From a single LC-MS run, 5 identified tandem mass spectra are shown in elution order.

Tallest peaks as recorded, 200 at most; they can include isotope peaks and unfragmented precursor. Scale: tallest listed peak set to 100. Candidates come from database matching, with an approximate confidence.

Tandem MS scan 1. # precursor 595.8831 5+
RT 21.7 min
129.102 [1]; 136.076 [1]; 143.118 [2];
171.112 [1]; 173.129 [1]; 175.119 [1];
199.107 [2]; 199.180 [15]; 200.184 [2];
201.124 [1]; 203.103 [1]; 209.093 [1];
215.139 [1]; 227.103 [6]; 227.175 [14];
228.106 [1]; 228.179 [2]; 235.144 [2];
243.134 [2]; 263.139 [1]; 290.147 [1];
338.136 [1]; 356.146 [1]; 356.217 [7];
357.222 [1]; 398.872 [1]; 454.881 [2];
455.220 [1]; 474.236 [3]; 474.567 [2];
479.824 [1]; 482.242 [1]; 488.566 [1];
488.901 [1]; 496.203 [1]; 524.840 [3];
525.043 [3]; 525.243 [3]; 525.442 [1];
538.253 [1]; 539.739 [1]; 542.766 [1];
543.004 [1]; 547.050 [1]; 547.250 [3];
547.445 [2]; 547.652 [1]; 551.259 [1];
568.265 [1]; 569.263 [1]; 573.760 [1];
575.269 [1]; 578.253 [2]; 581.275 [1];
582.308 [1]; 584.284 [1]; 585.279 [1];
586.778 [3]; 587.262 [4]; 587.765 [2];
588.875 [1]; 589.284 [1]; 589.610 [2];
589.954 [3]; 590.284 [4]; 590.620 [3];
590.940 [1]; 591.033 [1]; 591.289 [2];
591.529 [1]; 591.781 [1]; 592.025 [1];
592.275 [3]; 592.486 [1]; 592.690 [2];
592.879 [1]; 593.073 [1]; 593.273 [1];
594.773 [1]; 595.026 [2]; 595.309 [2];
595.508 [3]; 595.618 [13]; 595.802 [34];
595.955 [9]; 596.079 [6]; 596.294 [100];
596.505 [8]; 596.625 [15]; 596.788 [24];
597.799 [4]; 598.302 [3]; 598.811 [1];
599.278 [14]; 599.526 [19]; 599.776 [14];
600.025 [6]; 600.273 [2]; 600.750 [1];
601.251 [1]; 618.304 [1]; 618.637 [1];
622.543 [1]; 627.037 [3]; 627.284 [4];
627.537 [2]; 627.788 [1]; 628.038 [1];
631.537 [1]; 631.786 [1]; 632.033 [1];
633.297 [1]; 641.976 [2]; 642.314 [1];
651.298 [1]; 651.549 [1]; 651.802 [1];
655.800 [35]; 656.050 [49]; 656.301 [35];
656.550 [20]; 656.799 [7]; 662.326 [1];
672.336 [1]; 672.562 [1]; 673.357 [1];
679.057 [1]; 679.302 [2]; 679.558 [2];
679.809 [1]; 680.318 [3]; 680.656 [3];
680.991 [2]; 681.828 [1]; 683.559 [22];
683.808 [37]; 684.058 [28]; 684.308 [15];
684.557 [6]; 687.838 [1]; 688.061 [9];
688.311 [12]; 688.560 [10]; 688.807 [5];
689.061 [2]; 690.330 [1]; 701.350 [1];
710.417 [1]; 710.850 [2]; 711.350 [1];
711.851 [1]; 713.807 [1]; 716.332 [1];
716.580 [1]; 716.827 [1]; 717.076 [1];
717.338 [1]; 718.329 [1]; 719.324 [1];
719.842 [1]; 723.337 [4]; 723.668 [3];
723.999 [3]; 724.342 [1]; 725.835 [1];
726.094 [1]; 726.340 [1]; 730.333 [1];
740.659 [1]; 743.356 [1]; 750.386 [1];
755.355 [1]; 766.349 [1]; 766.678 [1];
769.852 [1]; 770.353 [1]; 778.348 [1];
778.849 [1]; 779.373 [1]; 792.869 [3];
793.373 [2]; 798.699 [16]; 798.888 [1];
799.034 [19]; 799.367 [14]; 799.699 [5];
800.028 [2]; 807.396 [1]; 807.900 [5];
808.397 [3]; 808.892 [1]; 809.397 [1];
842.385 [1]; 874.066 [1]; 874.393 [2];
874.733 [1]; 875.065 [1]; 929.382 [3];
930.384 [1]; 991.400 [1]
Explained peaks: 799.034 [y22^3+ iso1], 798.699 [y22^3+], 199.180 [a2], 799.367 [y22^3+ iso2], 227.175 [b2], 356.217 [b3], 799.699 [y22^3+ iso3], 597.799 [y11^2+], 723.337 [y20^3+], 723.668 [y20^3+ iso1], 680.656 [y19^3+ iso1], 525.243 [y24^5+ iso2], 680.318 [y19^3+], 474.236 [y13^3+], 723.999 [y20^3+ iso2], 524.840 [y24^5+], 598.302 [y11^2+ iso1], 525.043 [y24^5+ iso1], 592.275 [prec-H2O^5+], 200.184 [a2 iso1], 228.179 [b2 iso1], 641.976 [y18^3+], 710.850 [y13^2+], 680.991 [y19^3+ iso2], 874.393 [y24^3+ iso1], 592.690 [prec-NH3^5+ iso1], 474.567 [y13^3+ iso1], 642.314 [y18^3+ iso1], 711.350 [y13^2+ iso1], 874.733 [y24^3+ iso2], 592.486 [prec-NH3^5+], 175.119 [y1], 778.348 [b14^2+], 766.678 [y21^3+ iso1], 398.872 [y11^3+], 766.349 [y21^3+], 618.304 [y17^3+], 357.222 [b3 iso1], 582.308 [b5], 525.442 [y24^5+ iso3], 779.373 [y14^2+], 618.637 [y17^3+ iso1], 711.851 [y13^2+ iso2], 589.284 [y16^3+], 874.066 [y24^3+], 290.147 [y2], 778.849 [b14^2+ iso1], 662.326 [y12^2+], 875.065 [y24^3+ iso3]
Sequences that fit: {"LLEPEPEEDASHAHPEPATAHRAAEDR": "99%"}
Modifications: none | Precursor error: -0.5 ppm | Backbone bonds with an ion: 15 of 26 | Stretches of unproven order: P4-E5, H12-A13, P17-E25

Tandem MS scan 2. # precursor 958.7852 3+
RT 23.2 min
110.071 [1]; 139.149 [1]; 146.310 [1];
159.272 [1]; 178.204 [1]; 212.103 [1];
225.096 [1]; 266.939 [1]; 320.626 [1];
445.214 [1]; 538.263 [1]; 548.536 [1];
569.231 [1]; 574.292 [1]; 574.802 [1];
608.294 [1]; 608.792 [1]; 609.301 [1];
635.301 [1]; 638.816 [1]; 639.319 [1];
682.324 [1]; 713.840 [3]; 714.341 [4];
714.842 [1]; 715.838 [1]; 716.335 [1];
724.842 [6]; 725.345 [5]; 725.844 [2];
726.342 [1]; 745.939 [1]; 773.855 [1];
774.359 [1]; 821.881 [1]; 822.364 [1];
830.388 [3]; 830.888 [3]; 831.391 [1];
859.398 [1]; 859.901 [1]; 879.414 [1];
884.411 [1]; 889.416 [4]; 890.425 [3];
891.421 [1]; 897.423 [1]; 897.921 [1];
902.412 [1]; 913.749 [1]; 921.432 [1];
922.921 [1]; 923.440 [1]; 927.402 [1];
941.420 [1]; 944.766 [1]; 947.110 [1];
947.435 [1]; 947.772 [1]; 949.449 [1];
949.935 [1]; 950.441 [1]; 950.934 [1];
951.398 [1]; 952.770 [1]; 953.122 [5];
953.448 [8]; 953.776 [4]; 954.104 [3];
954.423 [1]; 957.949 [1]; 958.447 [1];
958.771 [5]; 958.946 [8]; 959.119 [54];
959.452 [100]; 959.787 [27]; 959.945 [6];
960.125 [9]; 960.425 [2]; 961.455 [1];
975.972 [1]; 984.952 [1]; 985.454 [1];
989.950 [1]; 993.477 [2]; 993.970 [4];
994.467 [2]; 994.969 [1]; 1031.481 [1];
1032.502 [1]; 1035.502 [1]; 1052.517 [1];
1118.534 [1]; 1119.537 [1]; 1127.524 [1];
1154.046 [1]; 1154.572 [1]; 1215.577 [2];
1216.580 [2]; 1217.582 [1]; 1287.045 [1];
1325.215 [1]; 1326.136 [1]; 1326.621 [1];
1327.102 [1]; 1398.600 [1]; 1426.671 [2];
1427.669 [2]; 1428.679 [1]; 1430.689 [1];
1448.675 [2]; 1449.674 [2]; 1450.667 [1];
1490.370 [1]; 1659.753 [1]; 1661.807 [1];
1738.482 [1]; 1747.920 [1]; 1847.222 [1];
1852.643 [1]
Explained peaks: 953.448 [prec-NH3^3+ iso1], 724.842 [b13^2+], 953.122 [prec-NH3^3+], 725.345 [b13^2+ iso1], 953.776 [prec-NH3^3+ iso2], 993.970 [b19^2+ iso1], 889.416 [y8], 714.341 [y14^2+ iso1], 713.840 [y14^2+], 830.888 [b15^2+ iso1], 830.388 [b15^2+], 954.104 [prec-NH3^3+ iso3], 890.425 [y8 iso1], 1427.669 [y14 iso1], 725.844 [b13^2+ iso2], 994.467 [b19^2+ iso2], 993.477 [b19^2+], 1215.577 [y12], 1216.580 [y12 iso1], 1449.674 [b13 iso1], 1448.675 [b13], 1426.671 [y14], 831.391 [b15^2+ iso2], 714.842 [y14^2+ iso2], 1428.679 [y14 iso2], 608.294 [y12^2+], 891.421 [y8 iso2], 821.881 [b15-NH3^2+], 994.969 [b19^2+ iso3], 1659.753 [b15], 1450.667 [b13 iso2], 1217.582 [y12 iso2], 716.335 [b13-NH3^2+], 608.792 [y12^2+ iso1], 225.096 [b2], 574.292 [b10^2+], 984.952 [b19-NH3^2+], 638.816 [b11^2+], 639.319 [b11^2+ iso1], 1031.481 [y10], 569.231 [b5], 110.071 [imm H], 1119.537 [y11 iso1], 538.263 [int PNPSAA], 985.454 [b19-NH3^2+ iso1], 774.359 [y7-H2O], 952.770 [prec-H2O^3+], 726.342 [b13^2+ iso3], 949.449 [b18-NH3^2+], 445.214 [y8^2+], 1118.534 [y11], 212.103 [int PN], 1127.524 [b22-NH3^2+]
Sequences that fit: {"HSTQDKSLHLEGDPNPSAAPTSTC(+57.02)APR": "90%"}
Modifications: carbamidomethylation on C24 | Precursor error: -0.9 ppm | Backbone bonds with an ion: 9 of 26 | Stretches of unproven order: H1-S2, T3-D5, K6-L10, G12-D13, P14-N15, P20-R27

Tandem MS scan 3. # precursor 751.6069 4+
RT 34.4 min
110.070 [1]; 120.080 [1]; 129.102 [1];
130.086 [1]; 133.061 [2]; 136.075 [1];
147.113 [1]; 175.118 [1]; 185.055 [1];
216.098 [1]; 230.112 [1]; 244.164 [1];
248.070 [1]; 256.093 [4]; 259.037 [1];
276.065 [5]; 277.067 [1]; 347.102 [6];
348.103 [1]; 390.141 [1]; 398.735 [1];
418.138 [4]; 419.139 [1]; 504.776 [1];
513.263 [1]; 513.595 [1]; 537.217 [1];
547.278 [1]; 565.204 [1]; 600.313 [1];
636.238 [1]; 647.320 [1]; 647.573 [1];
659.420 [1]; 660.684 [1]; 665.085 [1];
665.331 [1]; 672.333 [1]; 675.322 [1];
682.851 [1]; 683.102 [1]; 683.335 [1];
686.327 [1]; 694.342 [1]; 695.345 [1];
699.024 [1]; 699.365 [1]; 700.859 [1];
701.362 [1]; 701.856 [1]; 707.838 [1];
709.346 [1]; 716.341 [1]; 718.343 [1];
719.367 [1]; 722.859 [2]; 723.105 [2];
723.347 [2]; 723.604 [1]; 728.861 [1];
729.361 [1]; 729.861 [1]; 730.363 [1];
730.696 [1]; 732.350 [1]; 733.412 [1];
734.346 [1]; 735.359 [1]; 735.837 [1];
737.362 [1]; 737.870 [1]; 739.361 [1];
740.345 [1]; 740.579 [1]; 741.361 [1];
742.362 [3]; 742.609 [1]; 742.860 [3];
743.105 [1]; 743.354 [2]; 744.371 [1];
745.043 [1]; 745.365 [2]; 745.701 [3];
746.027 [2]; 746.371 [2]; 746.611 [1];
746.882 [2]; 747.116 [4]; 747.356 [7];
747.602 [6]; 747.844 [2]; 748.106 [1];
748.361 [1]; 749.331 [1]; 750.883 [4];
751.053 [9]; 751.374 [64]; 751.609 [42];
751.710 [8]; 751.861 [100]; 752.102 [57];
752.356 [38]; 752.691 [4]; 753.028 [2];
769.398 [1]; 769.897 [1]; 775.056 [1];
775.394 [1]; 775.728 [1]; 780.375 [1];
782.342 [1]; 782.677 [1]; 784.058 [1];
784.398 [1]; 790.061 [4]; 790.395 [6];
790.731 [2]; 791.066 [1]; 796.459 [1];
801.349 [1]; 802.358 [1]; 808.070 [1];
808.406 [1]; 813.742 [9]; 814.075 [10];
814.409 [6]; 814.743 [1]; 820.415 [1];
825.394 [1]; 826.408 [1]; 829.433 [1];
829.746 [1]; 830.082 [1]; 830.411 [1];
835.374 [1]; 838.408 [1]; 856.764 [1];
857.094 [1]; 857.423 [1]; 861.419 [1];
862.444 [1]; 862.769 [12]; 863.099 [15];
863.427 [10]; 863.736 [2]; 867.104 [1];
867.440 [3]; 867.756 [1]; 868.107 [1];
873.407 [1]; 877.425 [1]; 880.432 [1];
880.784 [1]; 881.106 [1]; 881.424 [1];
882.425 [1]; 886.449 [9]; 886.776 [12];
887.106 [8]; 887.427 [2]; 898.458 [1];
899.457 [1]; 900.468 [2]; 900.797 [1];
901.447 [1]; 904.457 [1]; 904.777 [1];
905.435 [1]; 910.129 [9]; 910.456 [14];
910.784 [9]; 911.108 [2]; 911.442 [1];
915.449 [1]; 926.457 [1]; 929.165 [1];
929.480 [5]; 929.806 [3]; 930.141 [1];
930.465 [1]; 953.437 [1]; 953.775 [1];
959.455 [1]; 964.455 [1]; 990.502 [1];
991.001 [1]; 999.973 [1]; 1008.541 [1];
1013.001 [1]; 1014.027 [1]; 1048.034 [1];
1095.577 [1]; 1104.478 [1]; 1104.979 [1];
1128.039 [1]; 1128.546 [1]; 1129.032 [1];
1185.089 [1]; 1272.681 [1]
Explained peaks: 751.861 [prec^4+ iso1], 751.609 [prec^4+], 863.099 [y23^3+ iso1], 910.456 [y25^3+ iso1], 886.776 [y24^3+ iso1], 862.769 [y23^3+], 814.075 [y22^3+ iso1], 863.427 [y23^3+ iso2], 886.449 [y24^3+], 910.129 [y25^3+], 910.784 [y25^3+ iso2], 813.742 [y22^3+], 887.106 [y24^3+ iso2], 747.356 [prec-NH3^4+], 814.409 [y22^3+ iso2], 790.395 [y21^3+ iso1], 747.602 [prec-NH3^4+ iso1], 347.102 [b3], 276.065 [b2], 790.061 [y21^3+], 747.116 [prec-H2O^4+], 418.138 [b4], 790.731 [y21^3+ iso2], 565.204 [b5], 769.398 [y14^2+], 513.263 [y14^3+], 814.743 [y22^3+ iso3], 1128.546 [y20^2+ iso1], 398.735 [y7^2+], 700.859 [y13^2+], 636.238 [b6], 248.070 [a2], 701.362 [y13^2+ iso1], 129.102 [y1-H2O], 659.420 [y6], 769.897 [y14^2+ iso1], 147.113 [y1], 699.365 [y19^3+ iso1], 782.342 [b21^3+], 1104.979 [b20^2+ iso1], 699.024 [y19^3+], 862.444 [y16^2+], 796.459 [y7], 1128.039 [y20^2+], 660.684 [y18^3+], 749.331 [b7], 990.502 [y18^2+], 120.080 [imm F], 513.595 [y14^3+ iso1], 504.776 [y9^2+], 110.070 [imm H], 802.358 [b14^2+], 801.349 [b22^3+], 791.066 [y21^3+ iso3], 782.677 [b21^3+ iso1], 1048.034 [y19^2+], 130.086 [y1-NH3], 991.001 [y18^2+ iso1], 277.067 [b2 iso1], 348.103 [b3 iso1], 1104.478 [b20^2+], 1008.541 [y9], 419.139 [b4 iso1], 665.331 [y24^4+ iso1], 1095.577 [y10], 665.085 [y24^4+], 390.141 [a4]
Sequences that fit: {"DC(+57.02)AAFAIC(+57.02)DQKSVHGTFSPDHGTLLQK": "99%"}
Modifications: carbamidomethylation on C2 and carbamidomethylation on C8 | Precursor error: -1.0 ppm | Backbone bonds with an ion: 17 of 26 | Stretches of unproven order: D1-C2, Q10-K11, S12-V13, G15-F17, P19-D20, T23-Q26

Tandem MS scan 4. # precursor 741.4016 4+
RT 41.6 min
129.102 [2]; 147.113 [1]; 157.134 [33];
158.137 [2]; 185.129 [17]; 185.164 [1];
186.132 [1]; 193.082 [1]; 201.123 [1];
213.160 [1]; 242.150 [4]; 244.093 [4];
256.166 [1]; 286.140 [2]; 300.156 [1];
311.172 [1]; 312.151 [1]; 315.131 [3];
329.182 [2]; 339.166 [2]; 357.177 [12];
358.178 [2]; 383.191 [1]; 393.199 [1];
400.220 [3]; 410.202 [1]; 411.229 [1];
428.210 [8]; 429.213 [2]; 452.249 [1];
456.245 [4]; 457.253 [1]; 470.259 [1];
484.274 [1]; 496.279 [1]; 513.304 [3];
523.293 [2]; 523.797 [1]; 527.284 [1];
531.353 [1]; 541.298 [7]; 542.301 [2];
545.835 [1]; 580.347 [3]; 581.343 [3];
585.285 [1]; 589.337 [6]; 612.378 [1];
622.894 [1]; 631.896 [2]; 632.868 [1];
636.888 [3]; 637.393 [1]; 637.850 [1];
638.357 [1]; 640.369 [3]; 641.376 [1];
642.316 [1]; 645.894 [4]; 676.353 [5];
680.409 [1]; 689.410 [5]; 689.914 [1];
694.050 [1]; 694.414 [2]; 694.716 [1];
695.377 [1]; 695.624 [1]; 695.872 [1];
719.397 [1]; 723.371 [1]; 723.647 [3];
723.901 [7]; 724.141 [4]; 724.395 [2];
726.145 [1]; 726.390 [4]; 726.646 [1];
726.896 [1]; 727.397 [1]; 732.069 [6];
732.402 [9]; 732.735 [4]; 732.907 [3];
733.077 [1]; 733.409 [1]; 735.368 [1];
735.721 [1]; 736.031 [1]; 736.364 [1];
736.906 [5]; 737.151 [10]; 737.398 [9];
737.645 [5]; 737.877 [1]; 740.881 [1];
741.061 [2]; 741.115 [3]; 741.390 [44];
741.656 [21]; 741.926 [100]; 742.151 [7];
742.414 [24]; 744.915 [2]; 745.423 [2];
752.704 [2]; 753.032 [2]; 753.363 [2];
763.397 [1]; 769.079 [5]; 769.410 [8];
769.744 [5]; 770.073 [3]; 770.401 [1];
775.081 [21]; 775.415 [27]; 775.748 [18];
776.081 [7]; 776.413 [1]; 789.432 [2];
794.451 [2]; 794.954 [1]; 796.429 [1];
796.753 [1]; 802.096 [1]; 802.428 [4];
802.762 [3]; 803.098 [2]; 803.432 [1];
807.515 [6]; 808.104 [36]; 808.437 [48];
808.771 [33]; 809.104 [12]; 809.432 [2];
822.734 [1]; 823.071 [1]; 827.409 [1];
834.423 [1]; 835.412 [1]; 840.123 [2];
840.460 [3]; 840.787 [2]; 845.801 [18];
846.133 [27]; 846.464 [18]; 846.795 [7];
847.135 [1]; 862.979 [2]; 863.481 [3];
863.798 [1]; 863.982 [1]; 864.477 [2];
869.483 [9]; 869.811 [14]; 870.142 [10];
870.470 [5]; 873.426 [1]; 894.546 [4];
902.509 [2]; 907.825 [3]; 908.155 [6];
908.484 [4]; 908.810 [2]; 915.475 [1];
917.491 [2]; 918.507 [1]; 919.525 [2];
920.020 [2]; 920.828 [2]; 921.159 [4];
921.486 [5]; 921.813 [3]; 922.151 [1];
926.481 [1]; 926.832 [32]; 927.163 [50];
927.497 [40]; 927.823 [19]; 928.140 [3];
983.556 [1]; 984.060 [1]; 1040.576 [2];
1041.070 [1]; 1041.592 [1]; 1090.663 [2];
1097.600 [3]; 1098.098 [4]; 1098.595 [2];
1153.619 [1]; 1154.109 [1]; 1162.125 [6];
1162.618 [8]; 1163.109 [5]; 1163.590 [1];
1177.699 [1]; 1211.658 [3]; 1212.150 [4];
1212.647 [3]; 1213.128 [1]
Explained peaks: 927.163 [y25^3+ iso1], 808.437 [y21^3+ iso1], 927.497 [y25^3+ iso2], 808.104 [y21^3+], 157.134 [a2], 808.771 [y21^3+ iso2], 926.832 [y25^3+], 775.415 [y20^3+ iso1], 846.133 [y22^3+ iso1], 775.081 [y20^3+], 846.464 [y22^3+ iso2], 775.748 [y20^3+ iso2], 845.801 [y22^3+], 185.129 [b2], 869.811 [y23^3+ iso1], 357.177 [b4], 809.104 [y21^3+ iso3], 737.151 [prec-NH3^4+], 870.142 [y23^3+ iso2], 869.483 [y23^3+], 732.402 [y19^3+ iso1], 737.398 [prec-NH3^4+ iso1], 1162.618 [y20^2+ iso1], 769.410 [b8], 428.210 [b5], 723.901 [y26^4+ iso1], 846.795 [y22^3+ iso3], 776.081 [y20^3+ iso3], 541.298 [b6], 1162.125 [y20^2+], 908.155 [y24^3+ iso1], 732.069 [y19^3+], 737.645 [prec-NH3^4+ iso2], 1163.109 [y20^2+ iso2], 736.906 [prec-H2O^4+], 870.470 [y23^3+ iso3], 908.484 [y24^3+ iso2], 244.093 [int EN], 732.735 [y19^3+ iso2], 1212.150 [y21^2+ iso1], 242.150 [b3], 1098.098 [y19^2+ iso1], 456.245 [int LVEN], 723.647 [y26^4+], 863.481 [y15^2+ iso1], 907.825 [y24^3+], 1211.658 [y21^2+], 400.220 [a5], 513.304 [a6], 640.369 [b7], 1212.647 [y21^2+ iso2], 1097.600 [y19^2+], 329.182 [a4], 862.979 [y15^2+], 158.137 [a2 iso1], 1098.595 [y19^2+ iso2], 339.166 [b4-H2O], 919.525 [y16^2+], 917.491 [y8], 744.915 [y13^2+], 789.432 [y7], 745.423 [y13^2+ iso1], 286.140 [int LGD], 358.178 [b4 iso1], 523.293 [y9^2+], 542.301 [b6 iso1], 920.020 [y16^2+ iso1], 429.213 [b5 iso1], 794.451 [y14^2+], 129.102 [y1-H2O], 1040.576 [y18^2+], 864.477 [y15^2+ iso3], 185.164 [int LV-CO], 737.877 [b14^2+], 410.202 [b5-H2O], 186.132 [b2 iso1], 695.872 [y25^4+ iso2], 794.954 [y14^2+ iso1], 1153.619 [y20-NH3^2+], 983.556 [y17^2+], 637.850 [y11^2+], 201.123 [y4-NH3^2+], 694.050 [y18^3+], 147.113 [y1], 1041.070 [y18^2+ iso1], 300.156 [int DAL], 641.376 [b7 iso1], 213.160 [int LV], 695.377 [y25^4+], 863.982 [y15^2+ iso2], 695.624 [y25^4+ iso1], 984.060 [y17^2+ iso1], 638.357 [y11^2+ iso1], 531.353 [y5], 457.253 [int LVEN iso1], 523.797 [y9^2+ iso1]
Sequences that fit: {"ALGDALVENNQLHVTLTQKQEEIASLK": "99%"}
Modifications: none | Precursor error: +0.1 ppm | Backbone bonds with an ion: 20 of 26 | Stretches of unproven order: T15-L16, T17-Q18, I23-L26

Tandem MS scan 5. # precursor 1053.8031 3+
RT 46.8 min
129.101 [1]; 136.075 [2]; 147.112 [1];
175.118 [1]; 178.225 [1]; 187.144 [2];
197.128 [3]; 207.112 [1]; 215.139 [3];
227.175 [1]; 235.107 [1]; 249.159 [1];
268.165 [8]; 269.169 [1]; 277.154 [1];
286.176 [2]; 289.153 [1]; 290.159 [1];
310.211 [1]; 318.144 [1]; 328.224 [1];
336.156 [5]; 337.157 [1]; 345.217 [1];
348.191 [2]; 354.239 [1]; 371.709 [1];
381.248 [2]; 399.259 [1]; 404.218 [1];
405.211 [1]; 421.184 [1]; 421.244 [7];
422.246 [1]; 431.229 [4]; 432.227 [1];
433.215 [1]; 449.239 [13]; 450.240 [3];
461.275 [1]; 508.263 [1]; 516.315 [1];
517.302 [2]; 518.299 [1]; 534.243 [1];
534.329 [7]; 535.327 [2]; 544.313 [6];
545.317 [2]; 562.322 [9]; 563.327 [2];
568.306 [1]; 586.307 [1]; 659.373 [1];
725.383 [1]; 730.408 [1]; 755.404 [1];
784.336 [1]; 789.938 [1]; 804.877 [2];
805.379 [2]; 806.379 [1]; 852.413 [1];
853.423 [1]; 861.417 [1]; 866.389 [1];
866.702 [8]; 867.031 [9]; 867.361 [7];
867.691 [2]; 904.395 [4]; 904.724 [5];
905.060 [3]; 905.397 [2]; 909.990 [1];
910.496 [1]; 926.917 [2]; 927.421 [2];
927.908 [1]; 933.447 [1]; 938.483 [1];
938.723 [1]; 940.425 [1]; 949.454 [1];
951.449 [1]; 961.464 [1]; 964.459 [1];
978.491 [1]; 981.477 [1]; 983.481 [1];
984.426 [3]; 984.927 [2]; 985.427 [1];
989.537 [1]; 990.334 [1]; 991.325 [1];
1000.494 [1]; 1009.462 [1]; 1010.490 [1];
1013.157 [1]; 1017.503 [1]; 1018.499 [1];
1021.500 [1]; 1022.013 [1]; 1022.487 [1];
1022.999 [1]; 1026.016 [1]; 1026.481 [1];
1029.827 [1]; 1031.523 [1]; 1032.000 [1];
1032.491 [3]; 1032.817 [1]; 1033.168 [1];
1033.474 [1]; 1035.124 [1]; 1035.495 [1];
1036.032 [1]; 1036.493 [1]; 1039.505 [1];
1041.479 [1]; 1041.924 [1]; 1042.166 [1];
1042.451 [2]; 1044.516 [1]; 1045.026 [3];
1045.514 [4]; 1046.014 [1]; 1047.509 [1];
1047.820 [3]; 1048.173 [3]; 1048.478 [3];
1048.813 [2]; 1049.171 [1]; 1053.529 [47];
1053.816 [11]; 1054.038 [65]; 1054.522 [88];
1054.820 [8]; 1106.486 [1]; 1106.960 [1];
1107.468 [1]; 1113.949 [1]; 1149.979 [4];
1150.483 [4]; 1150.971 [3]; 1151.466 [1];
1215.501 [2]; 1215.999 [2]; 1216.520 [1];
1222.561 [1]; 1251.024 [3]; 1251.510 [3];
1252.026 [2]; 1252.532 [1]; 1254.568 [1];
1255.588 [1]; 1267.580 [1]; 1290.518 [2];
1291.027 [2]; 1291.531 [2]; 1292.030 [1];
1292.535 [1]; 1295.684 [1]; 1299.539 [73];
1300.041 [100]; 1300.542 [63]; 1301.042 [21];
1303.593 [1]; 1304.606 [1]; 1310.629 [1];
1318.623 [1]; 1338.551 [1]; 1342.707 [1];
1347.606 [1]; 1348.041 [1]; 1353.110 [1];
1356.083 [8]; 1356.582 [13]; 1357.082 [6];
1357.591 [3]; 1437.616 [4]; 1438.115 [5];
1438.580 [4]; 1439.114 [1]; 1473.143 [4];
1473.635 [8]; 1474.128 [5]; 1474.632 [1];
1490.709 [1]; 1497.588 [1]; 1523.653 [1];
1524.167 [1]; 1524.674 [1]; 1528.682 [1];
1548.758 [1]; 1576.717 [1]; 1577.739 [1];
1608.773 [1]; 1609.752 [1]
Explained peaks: 1300.041 [y22^2+ iso1], 1299.539 [y22^2+], 1300.542 [y22^2+ iso2], 1301.042 [y22^2+ iso3], 449.239 [b4], 1356.582 [y23^2+ iso1], 562.322 [b5], 1356.083 [y23^2+], 268.165 [b3-H2O], 1473.635 [y25^2+ iso1], 534.329 [a5], 421.244 [a4], 1357.082 [y23^2+ iso2], 544.313 [b5-H2O], 336.156 [int TAY], 1438.115 [y24^2+ iso1], 1474.128 [y25^2+ iso2], 1149.979 [y19^2+], 431.229 [b4-H2O], 1150.483 [y19^2+ iso1], 1473.143 [y25^2+], 1437.616 [y24^2+], 984.426 [y16^2+], 197.128 [b2-H2O], 215.139 [b2], 450.240 [b4 iso1], 1357.591 [y23^2+ iso3], 1251.024 [y21^2+], 1215.999 [y20^2+ iso1], 286.176 [b3], 984.927 [y16^2+ iso1], 1215.501 [y20^2+], 927.421 [y15^2+ iso1], 563.327 [b5 iso1], 187.144 [a2], 348.191 [int AYL], 805.379 [y13^2+ iso1], 804.877 [y13^2+], 926.917 [y15^2+], 545.317 [b5-H2O iso1], 136.075 [imm Y], 235.107 [int AY], 985.427 [y16^2+ iso2], 318.144 [int TAY-H2O], 1474.632 [y25^2+ iso3], 371.709 [y6^2+], 207.112 [int AY-CO], 277.154 [int YL], 1524.167 [y26^2+ iso1], 422.246 [a4 iso1], 1524.674 [y26^2+ iso2], 175.118 [y1], 249.159 [int YL-CO], 508.263 [y8^2+], 1523.653 [y26^2+], 730.408 [b7], 725.383 [y6-NH3], 269.169 [b3-H2O iso1], 337.157 [int TAY iso1], 659.373 [b6]
Sequences that fit: {"LTAYLPAMSEDDEDC(+57.02)YGNVSWPGWRAR": "99%"}
Modifications: carbamidomethylation on C15 | Precursor error: +0.4 ppm | Backbone bonds with an ion: 14 of 26 | Stretches of unproven order: S9-D11, E13-D14, C15-V19, S20-W21, P22-A26

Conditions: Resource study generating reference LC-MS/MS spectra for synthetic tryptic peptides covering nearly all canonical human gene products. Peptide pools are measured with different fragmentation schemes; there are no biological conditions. Experimental condition: run type: standard. Fragmentation method: HCD. These are synthetic peptides, not a digest.